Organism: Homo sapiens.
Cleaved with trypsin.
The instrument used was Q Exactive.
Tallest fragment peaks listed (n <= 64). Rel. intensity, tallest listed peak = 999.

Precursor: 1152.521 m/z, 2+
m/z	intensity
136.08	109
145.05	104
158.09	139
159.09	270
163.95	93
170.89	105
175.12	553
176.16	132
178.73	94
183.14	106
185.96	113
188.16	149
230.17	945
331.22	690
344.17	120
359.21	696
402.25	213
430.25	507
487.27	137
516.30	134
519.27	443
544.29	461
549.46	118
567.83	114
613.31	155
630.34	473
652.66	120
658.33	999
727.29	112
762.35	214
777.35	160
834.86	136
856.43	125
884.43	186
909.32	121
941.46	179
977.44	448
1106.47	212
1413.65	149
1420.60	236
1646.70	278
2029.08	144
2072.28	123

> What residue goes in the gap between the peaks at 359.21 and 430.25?
Gap of 71.04 observed, consistent with residue mass 71.04 for alanine (A).

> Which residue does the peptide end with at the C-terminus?
Arginine (R)

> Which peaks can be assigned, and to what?
175.12 is y1 +R; 519.27 is y4 +SAW; 762.35 is y7 +GGE; 977.44 is y10 +GAS; 1106.47 is y11 +E; 1420.60 is y14 +GQE; 1646.70 is y16 +PE; 359.21 is b1 +(tmt)-E; 430.25 is b2 +A; 487.27 is b3 +G; 544.29 is b4 +G; 658.33 is b5 +N; 884.43 is b7 +PE; 941.46 is b8 +G; 158.09 is y1-NH3; 344.17 is y2-NH3; 331.22 is a1; 402.25 is a2; 516.30 is a4; 630.34 is a5; 856.43 is a7; 159.09 is immonium W; 230.17 is whole tag

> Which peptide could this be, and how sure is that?
(tmt)-EAGGNPEGQEEGASGGESAWR [99%]

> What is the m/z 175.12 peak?
Assignment for m/z 175.12: y1, i.e. the last residue (R), charge 1+.